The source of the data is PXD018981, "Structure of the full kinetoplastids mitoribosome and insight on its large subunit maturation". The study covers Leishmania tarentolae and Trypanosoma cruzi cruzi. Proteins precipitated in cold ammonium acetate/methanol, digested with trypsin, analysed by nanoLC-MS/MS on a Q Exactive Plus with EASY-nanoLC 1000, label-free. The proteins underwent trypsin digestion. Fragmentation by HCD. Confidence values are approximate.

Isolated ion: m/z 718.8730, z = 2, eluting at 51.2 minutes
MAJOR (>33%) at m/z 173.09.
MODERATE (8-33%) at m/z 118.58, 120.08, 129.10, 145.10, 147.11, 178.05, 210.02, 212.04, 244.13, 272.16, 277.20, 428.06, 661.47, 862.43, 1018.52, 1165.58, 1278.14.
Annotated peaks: 147.11 y1; 862.43 y8; 1018.52 y10; 1165.58 y11; 173.09 b2; 272.16 b3; 129.10 y1-H2O; 244.13 y2-NH3; 145.10 a2; 120.08 imm(F)
Ranked matches:
1) TAVFGVDKAGETNK (confidence 0.90)
Monoisotopic mass: 1435.7307 Da
Precursor error: +0.5 ppm
Matched intensity: 70%
Bonds covered: 5 of 13
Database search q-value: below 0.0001
From protein: Major vault protein (LtaPh_0500700, A0A640KE01)
Position in protein: 590-603
Observed mass: 1435.731 Da
Residues the ladder does not order: T1-A2, G5-V6, D7-N13